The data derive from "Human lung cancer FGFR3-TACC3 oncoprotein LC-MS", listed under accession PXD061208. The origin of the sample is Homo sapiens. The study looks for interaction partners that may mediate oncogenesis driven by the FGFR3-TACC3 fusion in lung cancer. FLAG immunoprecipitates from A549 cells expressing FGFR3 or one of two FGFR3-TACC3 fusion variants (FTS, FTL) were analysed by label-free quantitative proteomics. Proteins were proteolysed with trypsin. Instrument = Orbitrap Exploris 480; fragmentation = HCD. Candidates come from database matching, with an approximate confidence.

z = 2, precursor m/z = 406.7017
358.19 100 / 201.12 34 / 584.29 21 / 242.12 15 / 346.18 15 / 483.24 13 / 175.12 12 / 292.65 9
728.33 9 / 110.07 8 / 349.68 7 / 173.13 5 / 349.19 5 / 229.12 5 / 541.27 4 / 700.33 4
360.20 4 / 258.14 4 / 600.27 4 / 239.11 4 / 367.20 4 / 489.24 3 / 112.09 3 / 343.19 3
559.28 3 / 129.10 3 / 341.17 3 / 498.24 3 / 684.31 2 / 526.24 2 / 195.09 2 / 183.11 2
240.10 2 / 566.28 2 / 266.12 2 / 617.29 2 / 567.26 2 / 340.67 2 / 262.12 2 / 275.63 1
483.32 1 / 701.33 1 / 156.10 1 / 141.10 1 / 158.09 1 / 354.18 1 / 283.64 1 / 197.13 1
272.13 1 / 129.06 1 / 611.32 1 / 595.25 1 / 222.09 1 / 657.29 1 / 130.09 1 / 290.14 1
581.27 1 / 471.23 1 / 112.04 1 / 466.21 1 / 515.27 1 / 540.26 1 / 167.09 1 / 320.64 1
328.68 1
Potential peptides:
1. DITHGNR [0.99]
Modified residues: none; Theoretical neutral mass: 811.3937 Da; Bond coverage: 5 of 6; Organism: Homo sapiens; Order not fixed by the main ion series: G5-N6
Fragment matches: [(110.07, "imm. H"), (112.09, "imm. R-17"), (158.09, "y1-17"), (167.09, "int. HG-28"), (175.12, "y1"), (195.09, "int. HG"), (201.12, "a2"), (229.12, "b2"), (239.11, "int. TH"), (242.12, "y4^2"), (272.13, "y2-17"), (283.64, "y5-18^2"), (292.65, "y5^2"), (340.67, "y6-17^2"), (346.18, "y3"), (349.19, "y6^2"), (466.21, "y4-17"), (483.24, "y4"), (566.28, "y5-18"), (567.26, "y5-17"), (584.29, "y5")]